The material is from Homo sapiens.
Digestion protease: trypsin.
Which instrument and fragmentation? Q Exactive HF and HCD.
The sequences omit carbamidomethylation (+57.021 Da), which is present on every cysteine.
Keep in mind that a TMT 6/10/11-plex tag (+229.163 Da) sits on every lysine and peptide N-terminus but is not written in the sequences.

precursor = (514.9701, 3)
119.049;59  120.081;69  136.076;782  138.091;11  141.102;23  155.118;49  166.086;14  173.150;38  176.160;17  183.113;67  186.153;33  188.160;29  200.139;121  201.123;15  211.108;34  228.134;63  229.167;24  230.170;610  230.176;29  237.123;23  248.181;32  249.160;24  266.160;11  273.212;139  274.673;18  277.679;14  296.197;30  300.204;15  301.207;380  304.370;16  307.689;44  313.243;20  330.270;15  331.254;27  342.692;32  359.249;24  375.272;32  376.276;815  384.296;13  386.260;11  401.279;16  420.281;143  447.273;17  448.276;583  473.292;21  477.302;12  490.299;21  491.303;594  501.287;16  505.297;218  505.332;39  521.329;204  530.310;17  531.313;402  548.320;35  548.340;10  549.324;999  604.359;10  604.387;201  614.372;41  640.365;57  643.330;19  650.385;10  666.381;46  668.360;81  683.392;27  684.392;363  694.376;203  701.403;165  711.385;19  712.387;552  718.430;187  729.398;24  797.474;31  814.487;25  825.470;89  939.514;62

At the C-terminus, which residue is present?
Lysine, symbol K.

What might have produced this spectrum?
  AFTYINLDK (prob. 99%)

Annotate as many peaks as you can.
120.08 is imm F, 136.08 is imm Y, 200.14 is internal-IN-CO, 228.13 is internal-IN, 230.17 is whole tag, 273.21 is a1, 301.21 is b1, 359.25 is y1-NH3, 376.28 is y1, 420.28 is a2, 448.28 is b2, 473.29 is y2-H2O, 491.30 is y2, 521.33 is a3, 531.31 is b3-H2O, 548.32 is y7(2+), 549.32 is b3, 604.39 is y3, 684.39 is a4, 694.38 is b4-H2O, 701.40 is y4-NH3, 712.39 is b4, 718.43 is y4, 797.47 is a5, 814.49 is y5-NH3, 825.47 is b5, 939.51 is b6

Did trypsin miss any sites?
Count: 0.

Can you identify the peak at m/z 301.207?
The ion at m/z 301.207 is b1, corresponding to the first residue (A), charge 1+.

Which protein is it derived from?
Transferrin receptor protein 1 (TFRC, P02786), residues 478 to 486.

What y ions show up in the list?
y1, y2, y3, y4 and y7.